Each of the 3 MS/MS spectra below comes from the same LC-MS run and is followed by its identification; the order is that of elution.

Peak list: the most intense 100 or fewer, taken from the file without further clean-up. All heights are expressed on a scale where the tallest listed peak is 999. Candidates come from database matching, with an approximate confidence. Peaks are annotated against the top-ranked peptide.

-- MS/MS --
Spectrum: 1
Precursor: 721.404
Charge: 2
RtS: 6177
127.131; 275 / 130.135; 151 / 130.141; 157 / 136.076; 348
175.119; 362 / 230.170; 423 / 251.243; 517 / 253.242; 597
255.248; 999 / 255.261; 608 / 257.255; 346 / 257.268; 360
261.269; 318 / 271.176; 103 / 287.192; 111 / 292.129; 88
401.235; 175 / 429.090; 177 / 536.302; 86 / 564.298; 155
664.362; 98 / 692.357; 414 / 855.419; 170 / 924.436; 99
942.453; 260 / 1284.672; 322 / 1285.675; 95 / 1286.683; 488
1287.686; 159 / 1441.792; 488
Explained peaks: 175.119 -> y1 +R | 287.192 -> b1 +(tmt)-G | 401.235 -> b2 +N | 564.298 -> b3 +Y | 692.357 -> b4 +Q | 855.419 -> b5 +Y | 942.453 -> b6 +S | 271.176 -> y2-17 | 924.436 -> b6-18 | 536.302 -> a3 | 664.362 -> a4 | 1441.792 -> precursor | 136.076 -> imm(Y) | 230.170 -> whole tag | 127.131 -> tag reporter | 130.135 -> tag reporter | 130.141 -> tag reporter
First choice: (tmt)-GNYQYSVILR - 99%
Mods: a TMT 6/10/11-plex tag on the N-terminus | Formula: C63[13C]4H105N16[15N]O18 | Theoretical neutral mass: 1440.7928 Da | Intensity explained: 43%

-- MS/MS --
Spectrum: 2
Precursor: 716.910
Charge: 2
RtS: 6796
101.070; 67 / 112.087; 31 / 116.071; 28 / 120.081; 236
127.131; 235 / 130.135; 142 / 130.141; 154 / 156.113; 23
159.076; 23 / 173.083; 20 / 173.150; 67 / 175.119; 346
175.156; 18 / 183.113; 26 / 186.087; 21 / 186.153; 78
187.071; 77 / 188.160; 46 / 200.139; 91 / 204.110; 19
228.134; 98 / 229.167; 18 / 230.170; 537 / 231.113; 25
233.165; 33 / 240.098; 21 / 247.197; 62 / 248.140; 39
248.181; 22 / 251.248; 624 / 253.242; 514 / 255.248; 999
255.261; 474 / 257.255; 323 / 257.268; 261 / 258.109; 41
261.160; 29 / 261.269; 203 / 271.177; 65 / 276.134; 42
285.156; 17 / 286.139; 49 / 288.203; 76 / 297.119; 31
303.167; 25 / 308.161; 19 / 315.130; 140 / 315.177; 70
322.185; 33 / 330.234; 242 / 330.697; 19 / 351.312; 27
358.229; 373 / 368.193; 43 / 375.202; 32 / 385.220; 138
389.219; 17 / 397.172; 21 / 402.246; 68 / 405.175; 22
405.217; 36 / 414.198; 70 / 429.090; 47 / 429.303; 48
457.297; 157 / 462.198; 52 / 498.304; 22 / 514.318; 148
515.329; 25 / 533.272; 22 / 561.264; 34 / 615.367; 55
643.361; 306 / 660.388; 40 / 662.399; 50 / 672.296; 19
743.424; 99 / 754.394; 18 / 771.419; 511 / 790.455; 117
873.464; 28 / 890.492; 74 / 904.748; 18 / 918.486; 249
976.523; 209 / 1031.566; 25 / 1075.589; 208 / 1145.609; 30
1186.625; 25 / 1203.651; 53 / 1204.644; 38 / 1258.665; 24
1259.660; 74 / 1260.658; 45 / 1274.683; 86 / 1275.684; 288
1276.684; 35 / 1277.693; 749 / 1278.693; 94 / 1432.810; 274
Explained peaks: 175.119 -> y1 +R | 288.203 -> y2 +I | 402.246 -> y3 +N | 515.329 -> y4 +L | 662.399 -> y5 +F | 790.455 -> y6 +Q | 976.523 -> y8 +GE | 1075.589 -> y9 +V | 358.229 -> b1 +(tmt)-Q | 457.297 -> b2 +V | 514.318 -> b3 +G | 643.361 -> b4 +E | 771.419 -> b5 +Q | 918.486 -> b6 +F | 1031.566 -> b7 +L | 1145.609 -> b8 +N | 271.177 -> y2-17 | 385.220 -> y3-17 | 498.304 -> y4-17 | 754.394 -> b5-17 | 330.234 -> a1 | 429.303 -> a2 | 615.367 -> a4 | 743.424 -> a5 | 890.492 -> a6 | 1432.810 -> precursor | 286.139 -> internal-VGE | 297.119 -> internal-GEQ-18 | 315.130 -> internal-GEQ | 375.202 -> internal-FLN | 389.219 -> internal-QFL | 405.175 -> internal-EQF | 414.198 -> internal-VGEQ | 462.198 -> internal-GEQF | 101.070 -> imm(Q) | 112.087 -> imm(R-17) | 120.081 -> imm(F) | 230.170 -> whole tag | 127.131 -> tag reporter | 130.135 -> tag reporter | 130.141 -> tag reporter
First choice: (tmt)-QVGEQFLNIR - 99%
Mods: a TMT 6/10/11-plex tag on the N-terminus | Formula: C61[13C]4H106N17[15N]O18 | Theoretical neutral mass: 1431.8037 Da | Intensity explained: 47%

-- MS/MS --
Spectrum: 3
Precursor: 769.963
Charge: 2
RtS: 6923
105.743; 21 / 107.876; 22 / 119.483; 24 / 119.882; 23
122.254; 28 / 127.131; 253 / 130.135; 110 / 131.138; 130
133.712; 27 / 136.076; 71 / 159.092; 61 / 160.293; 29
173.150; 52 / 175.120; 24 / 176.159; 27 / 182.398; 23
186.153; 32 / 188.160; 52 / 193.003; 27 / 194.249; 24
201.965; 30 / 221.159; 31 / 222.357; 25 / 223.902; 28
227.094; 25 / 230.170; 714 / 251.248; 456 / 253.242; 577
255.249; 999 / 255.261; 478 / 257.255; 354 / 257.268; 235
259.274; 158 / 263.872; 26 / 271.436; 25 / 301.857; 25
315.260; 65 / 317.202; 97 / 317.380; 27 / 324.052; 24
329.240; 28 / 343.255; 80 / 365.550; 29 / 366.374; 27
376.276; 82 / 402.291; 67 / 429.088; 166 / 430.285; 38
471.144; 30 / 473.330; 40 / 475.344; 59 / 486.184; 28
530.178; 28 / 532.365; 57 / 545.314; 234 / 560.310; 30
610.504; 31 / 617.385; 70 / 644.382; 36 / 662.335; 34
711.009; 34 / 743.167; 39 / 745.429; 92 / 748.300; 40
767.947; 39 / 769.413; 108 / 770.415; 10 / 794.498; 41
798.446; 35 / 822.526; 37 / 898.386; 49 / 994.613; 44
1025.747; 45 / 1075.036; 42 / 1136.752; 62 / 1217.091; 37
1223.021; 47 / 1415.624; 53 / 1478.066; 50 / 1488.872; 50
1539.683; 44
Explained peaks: 376.276 -> y1 +K(tmt) | 475.344 -> y2 +V | 532.365 -> y3 +G | 794.498 -> y5 +YV | 994.613 -> y7 +VT | 317.202 -> b1 +(tmt)-S | 430.285 -> b2 +I | 545.314 -> b3 +D | 644.382 -> b4 +V | 745.429 -> b5 +T | 402.291 -> a2 | 136.076 -> imm(Y) | 230.170 -> whole tag | 127.131 -> tag reporter | 130.135 -> tag reporter | 131.138 -> tag reporter
First choice: (tmt)-SIDVTYVGVK(tmt) - 90%
Mods: a TMT 6/10/11-plex tag on the N-terminus and a TMT 6/10/11-plex tag on K10 | Formula: C65[13C]8H121N13[15N]2O20 | Theoretical neutral mass: 1537.9121 Da | Intensity explained: 28%

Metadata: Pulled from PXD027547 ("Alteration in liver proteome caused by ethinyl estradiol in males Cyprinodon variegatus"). Sample: Cyprinodon variegatus. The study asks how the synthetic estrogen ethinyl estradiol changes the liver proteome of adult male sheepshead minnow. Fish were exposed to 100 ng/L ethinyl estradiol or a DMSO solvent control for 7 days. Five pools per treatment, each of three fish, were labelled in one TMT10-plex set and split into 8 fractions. Experimental condition: run type: fraction series; material: liver; sex: male; TMT mix: 5 ethinyl estradiol 100 ng/L pools and 5 solvent control (DMSO) pools; time: 7 days exposure. Protease: trypsin. Acquired on LTQ Orbitrap Elite.